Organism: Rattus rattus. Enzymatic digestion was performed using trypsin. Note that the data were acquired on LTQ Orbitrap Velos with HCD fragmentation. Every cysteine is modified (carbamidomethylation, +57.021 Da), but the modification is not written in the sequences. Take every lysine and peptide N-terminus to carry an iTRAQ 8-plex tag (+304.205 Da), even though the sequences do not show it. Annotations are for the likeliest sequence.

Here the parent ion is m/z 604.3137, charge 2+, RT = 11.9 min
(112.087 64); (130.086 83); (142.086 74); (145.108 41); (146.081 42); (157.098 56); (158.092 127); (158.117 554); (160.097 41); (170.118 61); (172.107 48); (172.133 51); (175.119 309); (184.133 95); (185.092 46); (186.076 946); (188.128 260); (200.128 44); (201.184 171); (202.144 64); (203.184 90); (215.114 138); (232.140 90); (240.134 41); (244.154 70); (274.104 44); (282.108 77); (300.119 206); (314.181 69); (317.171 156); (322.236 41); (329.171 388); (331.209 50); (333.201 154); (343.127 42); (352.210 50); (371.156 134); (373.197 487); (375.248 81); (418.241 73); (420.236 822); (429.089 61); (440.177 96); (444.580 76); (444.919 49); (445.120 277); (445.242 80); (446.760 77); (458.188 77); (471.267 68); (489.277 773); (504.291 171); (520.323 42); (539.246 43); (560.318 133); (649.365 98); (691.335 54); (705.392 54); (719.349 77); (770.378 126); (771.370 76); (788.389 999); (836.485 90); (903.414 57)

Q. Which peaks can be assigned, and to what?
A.
mz,ion
788.389,y(8)
420.236,b(1)
489.277,y(5)
175.119,y(1)
300.119,internal PSD
215.114,y(2)-NH3
371.156,internal PSDA
158.092,y(1)-NH3
770.378,y(8)-H2O
232.140,y(2)
458.188,internal PSDAS
719.349,b(4)
282.108,internal PSD-H2O
771.370,y(8)-H2O 13C
418.241,y(4)
314.181,y(3)-NH3
471.267,y(5)-H2O
112.087,Imm-R-NH3
691.335,y(7)
331.209,y(3)
274.104,internal SDA

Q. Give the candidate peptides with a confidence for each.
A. DPSDASVGR
Probability correct: 99%

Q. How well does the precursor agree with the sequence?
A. Theory gives m/z 604.3146; the error is then -1.6 ppm.